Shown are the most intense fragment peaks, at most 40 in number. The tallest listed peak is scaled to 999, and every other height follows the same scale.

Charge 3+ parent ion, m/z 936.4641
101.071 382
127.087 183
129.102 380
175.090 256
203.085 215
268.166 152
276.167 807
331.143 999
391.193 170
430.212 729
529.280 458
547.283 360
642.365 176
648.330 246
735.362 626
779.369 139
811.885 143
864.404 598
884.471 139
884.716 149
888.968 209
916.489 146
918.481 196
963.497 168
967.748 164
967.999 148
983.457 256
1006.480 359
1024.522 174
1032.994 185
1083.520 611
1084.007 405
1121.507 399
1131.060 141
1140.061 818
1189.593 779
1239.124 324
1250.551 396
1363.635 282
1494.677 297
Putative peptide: AMQVVLTVDEVKMLEDAAESTGVDTR
ID confidence: 0.99
PTMs: none; Elemental formula: C117H199N31O44S2; Calculated mass: 2806.3729 Da; Error: -0.9 ppm; Share of listed intensity explained: 81%; Bond coverage: 19 of 25; Organism: Akkermansia muciniphila; Observed mass: 2806.370 Da; Stretches of unproven order: A1-M2, D9-V11, G22-V23, T25-R26
Ions assigned: 101.071 is imm Q, 175.090 is a2, 203.085 is b2, 276.167 is y2, 331.143 is b3, 391.193 is y3, 430.212 is b4, 529.280 is b5, 547.283 is y5, 642.365 is b6, 648.330 is y6, 735.362 is y7, 811.885 is y15²⁺, 864.404 is y8, 963.497 is b18-H2O²⁺, 983.457 is y18²⁺, 1006.480 is y10, 1032.994 is y19²⁺, 1083.520 is y20²⁺, 1121.507 is y11, 1131.060 is b21²⁺, 1140.061 is y21²⁺, 1189.593 is y22²⁺, 1239.124 is y23²⁺, 1250.551 is y12, 1363.635 is y13, 1494.677 is y14

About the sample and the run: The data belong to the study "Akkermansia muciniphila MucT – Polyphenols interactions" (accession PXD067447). organism=Akkermansia muciniphila ATCC BAA-835. Cleavage enzyme: trypsin. MS/MS on Orbitrap Exploris 480, fragmentation by HCD.